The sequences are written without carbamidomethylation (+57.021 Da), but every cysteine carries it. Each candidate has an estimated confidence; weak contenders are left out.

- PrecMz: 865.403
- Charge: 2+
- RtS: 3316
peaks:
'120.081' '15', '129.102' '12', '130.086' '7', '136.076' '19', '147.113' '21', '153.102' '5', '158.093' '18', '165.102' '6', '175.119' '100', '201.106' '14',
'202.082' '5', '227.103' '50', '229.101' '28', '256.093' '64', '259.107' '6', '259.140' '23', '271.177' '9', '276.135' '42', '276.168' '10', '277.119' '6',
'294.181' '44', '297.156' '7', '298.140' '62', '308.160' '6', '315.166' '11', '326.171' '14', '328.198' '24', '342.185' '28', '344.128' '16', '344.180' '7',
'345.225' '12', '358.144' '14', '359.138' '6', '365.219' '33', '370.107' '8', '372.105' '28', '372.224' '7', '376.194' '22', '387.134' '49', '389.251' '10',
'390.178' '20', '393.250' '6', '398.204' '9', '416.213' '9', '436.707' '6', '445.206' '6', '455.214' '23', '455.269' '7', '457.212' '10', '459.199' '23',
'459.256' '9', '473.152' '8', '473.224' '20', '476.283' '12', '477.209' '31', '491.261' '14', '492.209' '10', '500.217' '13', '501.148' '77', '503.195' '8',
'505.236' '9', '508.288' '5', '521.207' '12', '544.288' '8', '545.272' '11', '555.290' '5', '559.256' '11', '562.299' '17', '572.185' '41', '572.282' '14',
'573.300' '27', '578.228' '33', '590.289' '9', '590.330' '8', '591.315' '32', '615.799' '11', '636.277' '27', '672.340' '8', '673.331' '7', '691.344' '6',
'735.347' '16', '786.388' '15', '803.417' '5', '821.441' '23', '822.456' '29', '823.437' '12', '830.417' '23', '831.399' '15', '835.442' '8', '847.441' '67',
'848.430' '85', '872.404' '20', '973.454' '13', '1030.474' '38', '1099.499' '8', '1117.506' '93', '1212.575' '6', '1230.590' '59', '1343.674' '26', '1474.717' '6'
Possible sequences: {"(carb)-DPMLLSGTHVMEGSGR": 0.99}
PTMs: carbamylation on the N-terminus
Formula: C70H116N22O25S2
Calculated monoisotopic mass: 1728.7923 Da
Share of listed intensity explained: 33%
Bond coverage: 13 of 15
Stretches of unproven order: G13-G15
Assigned peaks: 175.12 [y1], 376.19 [y4], 505.24 [y5], 636.28 [y6], 735.35 [y7], 872.40 [y8], 436.71 [y8^2], 973.45 [y9], 1030.47 [y10], 1117.51 [y11], 559.26 [y11^2], 1230.59 [y12], 615.80 [y12^2], 1343.67 [y13], 672.34 [y13^2], 1474.72 [y14], 786.39 [y15^2], 256.09 [b2], 387.13 [b3], 500.22 [b4], 158.09 [y1-NH3], 1099.50 [y11-H2O], 1212.58 [y12-H2O], 359.14 [a3], 202.08 [internal GSG], 342.19 [internal PML], 455.27 [internal PMLL]

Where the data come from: Sample from Homo sapiens. Sample conditions: clinical group: histologically normal; time: adult; material: CD4+ T cells; extract: basic reversed-phase peptide fractionation; method: basic reversed-phase fractionation, LTQ Orbitrap Elite; fraction: 06. The sample was digested using trypsin. Fragmented using HCD.